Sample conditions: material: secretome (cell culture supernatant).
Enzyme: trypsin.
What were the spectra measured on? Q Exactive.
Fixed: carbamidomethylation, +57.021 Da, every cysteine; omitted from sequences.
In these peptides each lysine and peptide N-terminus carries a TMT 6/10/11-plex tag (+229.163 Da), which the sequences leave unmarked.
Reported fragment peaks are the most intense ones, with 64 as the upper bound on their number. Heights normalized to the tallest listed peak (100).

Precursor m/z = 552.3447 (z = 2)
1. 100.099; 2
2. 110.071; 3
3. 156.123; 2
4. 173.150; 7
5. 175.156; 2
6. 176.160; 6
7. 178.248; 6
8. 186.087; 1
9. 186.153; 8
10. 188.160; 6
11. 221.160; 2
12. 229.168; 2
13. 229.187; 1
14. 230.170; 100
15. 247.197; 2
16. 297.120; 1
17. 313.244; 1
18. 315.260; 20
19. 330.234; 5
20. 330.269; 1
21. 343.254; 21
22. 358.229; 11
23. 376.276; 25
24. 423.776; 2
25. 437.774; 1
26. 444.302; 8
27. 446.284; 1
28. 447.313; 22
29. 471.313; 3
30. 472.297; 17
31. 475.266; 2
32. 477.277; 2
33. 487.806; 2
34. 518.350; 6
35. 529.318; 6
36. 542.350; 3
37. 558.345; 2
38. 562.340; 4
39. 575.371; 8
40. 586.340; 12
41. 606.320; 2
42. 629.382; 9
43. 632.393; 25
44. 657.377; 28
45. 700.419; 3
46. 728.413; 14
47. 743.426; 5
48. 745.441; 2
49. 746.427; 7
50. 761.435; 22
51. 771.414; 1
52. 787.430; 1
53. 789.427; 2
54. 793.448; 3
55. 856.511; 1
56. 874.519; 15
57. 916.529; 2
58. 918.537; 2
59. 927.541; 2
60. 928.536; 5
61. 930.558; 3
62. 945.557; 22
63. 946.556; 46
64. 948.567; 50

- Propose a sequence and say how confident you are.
  LEGGAAK, secure, 99%

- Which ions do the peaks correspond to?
  186.087 [int GGA] | 230.170 [cleaved tag] | 315.260 [a1] | 343.254 [b1] | 376.276 [y1] | 444.302 [a2] | 447.313 [y2] | 472.297 [b2] | 518.350 [y3] | 529.318 [b3] | 558.345 [y4-17] | 575.371 [y4] | 586.340 [b4] | 629.382 [a5] | 632.393 [y5] | 657.377 [b5] | 700.419 [a6] | 728.413 [b6] | 743.426 [y6-18] | 761.435 [y6]